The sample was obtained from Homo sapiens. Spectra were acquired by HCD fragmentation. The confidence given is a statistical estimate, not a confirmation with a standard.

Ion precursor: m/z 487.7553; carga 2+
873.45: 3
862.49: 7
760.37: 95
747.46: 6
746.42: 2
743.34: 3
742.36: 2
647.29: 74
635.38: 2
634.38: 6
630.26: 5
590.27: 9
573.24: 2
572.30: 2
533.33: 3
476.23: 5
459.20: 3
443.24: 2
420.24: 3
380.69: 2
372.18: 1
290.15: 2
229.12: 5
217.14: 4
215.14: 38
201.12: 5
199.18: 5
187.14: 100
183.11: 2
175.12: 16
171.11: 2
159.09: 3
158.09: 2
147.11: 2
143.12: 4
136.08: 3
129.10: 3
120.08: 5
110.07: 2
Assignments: y1 (175.12), y2 (290.15), y3 (476.23), y4 (590.27), y5 (647.29), y6 (760.37), y6^2+ (380.69), y7 (873.45), b2 (215.14), y1-17 (158.09), y3-17 (459.20), y4-17 (573.24), y5-17 (630.26), y6-18 (742.36), y6-17 (743.34), y6-17^2+ (372.18), a2 (187.14), IG-28 internal (143.12), IG internal (171.11), Imm-W (159.09)
Leading candidate: TLIGNWDR
Match probability: 99%
Formula: C43H67N13O13
Bond coverage: 7 of 7
Protein: Mitochondrial-processing peptidase subunit beta (PMPCB, O75439)
Observed mass: 973.496 Da
Order not shown by the fragments: none